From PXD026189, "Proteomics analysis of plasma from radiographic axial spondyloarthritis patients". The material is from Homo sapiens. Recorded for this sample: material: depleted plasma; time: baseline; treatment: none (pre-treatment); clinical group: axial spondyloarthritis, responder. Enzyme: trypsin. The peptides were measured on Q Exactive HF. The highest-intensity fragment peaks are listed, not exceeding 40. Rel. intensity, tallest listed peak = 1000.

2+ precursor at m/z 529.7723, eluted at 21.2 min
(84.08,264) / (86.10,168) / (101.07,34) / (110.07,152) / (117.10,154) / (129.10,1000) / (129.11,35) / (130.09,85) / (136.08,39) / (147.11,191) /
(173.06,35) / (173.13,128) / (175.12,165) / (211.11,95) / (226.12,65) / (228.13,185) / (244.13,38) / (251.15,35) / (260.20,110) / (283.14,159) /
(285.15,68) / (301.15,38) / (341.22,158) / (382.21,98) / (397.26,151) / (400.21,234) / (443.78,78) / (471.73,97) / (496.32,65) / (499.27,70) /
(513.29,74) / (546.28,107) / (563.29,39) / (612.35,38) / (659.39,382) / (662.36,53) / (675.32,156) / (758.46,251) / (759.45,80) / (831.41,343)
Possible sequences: {"VQGVEFSHR": "99%"}
PTMs: none; Molecular formula: C46H71N15O14; Error: -0.4 ppm; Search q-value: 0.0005; Taxon: Homo sapiens; Precursor neutral mass: 1057.530 Da; Order taken from the database: V1-Q2, F6-H8
Marked peaks:
175.12,y1+
546.28,y4+
675.32,y5+
831.41,y7+
228.13,b2+
285.15,b3+
471.73,y8-NH3++
211.11,b2-NH3+
101.07,Imm-Q
110.07,Imm-H
129.11,Imm-R